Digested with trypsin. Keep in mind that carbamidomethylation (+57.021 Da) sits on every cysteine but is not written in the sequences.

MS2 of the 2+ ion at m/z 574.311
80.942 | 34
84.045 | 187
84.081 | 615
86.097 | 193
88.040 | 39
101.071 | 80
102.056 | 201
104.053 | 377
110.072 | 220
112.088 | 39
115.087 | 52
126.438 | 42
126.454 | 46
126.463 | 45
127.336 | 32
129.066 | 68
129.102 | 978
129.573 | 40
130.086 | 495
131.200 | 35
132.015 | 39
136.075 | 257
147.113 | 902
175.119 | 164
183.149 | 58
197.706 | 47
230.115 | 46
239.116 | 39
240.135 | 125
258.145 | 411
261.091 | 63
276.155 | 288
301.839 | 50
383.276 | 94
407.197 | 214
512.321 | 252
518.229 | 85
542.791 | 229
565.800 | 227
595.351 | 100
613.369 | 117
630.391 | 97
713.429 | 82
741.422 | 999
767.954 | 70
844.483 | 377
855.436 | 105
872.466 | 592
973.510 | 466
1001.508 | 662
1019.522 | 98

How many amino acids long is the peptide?
Peptide length = 9 residues.

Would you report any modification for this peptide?
No.

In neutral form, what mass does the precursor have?
In daltons, 1146.607, from (m/z − 1.00728) × 2.

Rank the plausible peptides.
RLIETQMEK - almost certain, 99%

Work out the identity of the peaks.
741.42	b6+
129.10	y1-H2O+
147.11	y1+
1001.51	b8+
84.08	imm K-NH3
872.47	b7+
130.09	y1-NH3+
973.51	y8-H2O+
258.15	y2-H2O+
104.05	imm M
276.16	y2+
512.32	b4+
565.80	precursor-NH3++
407.20	y3+
102.06	imm E
86.10	imm L/I
84.05	imm E-H2O
613.37	b5+
855.44	b7-NH3+
595.35	b5-H2O+
383.28	b3+
518.23	y4-NH3+
713.43	a6+
101.07	imm Q
261.09	internal ME
230.12	internal TQ
112.09	imm R-NH3

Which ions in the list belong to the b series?
b3, b4, b5, b6, b7 and b8.

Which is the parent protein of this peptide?
General negative regulator of transcription subunit (SMACR_06280, A0A8S9A038), residues 81 to 89.